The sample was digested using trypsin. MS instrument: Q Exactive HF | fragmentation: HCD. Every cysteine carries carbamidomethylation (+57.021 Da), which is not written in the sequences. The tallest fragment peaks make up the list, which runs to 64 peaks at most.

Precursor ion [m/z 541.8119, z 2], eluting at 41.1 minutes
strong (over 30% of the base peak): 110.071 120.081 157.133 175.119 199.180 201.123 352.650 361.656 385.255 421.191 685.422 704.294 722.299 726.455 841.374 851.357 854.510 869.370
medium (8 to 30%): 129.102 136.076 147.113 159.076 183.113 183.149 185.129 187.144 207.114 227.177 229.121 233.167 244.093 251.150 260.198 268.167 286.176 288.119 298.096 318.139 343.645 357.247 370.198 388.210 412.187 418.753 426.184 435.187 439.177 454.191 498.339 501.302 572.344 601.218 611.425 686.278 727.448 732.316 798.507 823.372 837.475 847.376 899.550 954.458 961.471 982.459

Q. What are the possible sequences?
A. {"EVQDLIPLR": "99%"}

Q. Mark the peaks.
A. 385.255 = y(3) | 201.123 = a(2) | 175.119 = y(1) | 726.455 = y(6) | 854.510 = y(7) | 611.425 = y(5) | 498.339 = y(4) | 418.753 = y(7)-18^2+ | 454.191 = b(4)-18 | 229.121 = b(2) | 837.475 = y(7)-17
Looks chimeric with: ALTLIAGSPLK, charge 2, m/z 542.34; its peaks: 147.113 = y(1) | 185.129 = b(2) | 260.198 = y(2) | 286.176 = b(3) | 357.247 = y(3) | 501.302 = y(5) | 572.344 = y(6) | 685.422 = y(7) | 798.507 = y(8)